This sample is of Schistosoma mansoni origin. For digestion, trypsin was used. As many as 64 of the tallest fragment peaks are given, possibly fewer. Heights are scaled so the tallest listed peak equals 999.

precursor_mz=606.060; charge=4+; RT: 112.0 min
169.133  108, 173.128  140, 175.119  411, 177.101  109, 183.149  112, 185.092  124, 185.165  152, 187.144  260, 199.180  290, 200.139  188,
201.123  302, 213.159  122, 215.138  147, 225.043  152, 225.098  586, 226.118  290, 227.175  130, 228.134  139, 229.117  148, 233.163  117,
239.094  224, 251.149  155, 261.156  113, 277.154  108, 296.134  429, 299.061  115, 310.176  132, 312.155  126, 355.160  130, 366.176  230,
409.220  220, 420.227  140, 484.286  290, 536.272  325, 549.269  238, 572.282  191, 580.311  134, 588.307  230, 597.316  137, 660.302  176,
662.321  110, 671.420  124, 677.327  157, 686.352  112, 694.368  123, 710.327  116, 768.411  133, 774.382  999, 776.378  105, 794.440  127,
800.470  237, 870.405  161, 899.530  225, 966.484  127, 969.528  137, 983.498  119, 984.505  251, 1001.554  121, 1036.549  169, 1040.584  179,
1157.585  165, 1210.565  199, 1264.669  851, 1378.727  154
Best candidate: SHALYLTIHLDPQASPQEC(cam)LK (99%)
PTMs: carbamidomethylation on C19; Formula: C107H169N29O33S; Backbone bonds with an ion: 10 of 20; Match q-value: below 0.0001; Measured neutral mass: 2420.211 Da; Residues whose order the peaks leave open: S1-H2, L6-H9, L10-D11, P12-S15, C19-K21
Ions assigned: b2 at 225.098, b3 at 296.134, internal PQE at 355.160, internal HLD at 366.176, b4 at 409.220, y3 at 420.227, y4 at 549.269, b5 at 572.282, y5-NH3 at 660.302, y5 at 677.327, b7-H2O at 768.411, y6 at 774.382, b9 at 1036.549, b11 at 1264.669